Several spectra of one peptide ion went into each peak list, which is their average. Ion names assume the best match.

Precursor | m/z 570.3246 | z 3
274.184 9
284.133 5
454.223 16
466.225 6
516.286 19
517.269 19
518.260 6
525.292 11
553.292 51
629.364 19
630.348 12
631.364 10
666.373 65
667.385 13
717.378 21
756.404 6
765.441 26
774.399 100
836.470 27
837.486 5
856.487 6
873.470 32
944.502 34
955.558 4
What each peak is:
274.184,y2
454.223,b4
517.269,y4
525.292,a5
553.292,b5
630.348,y5
666.373,b6
667.385,b6 M+1
717.378,y6
765.441,b7
774.399,y7
836.470,b8
837.486,b8 M+1
873.470,y8
944.502,y9
Sequence: PIQDVIVAVGSLQDVR
How sure: very high
Next best: n/a
Modified residues: none
Share of listed intensity explained: 84%
Backbone bonds with an ion: 10 of 15
Residues the ladder does not order: P1-D4, Q13-D14, V15-R16

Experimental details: Sample from Zea mays. MS2 fragmentation method: CID.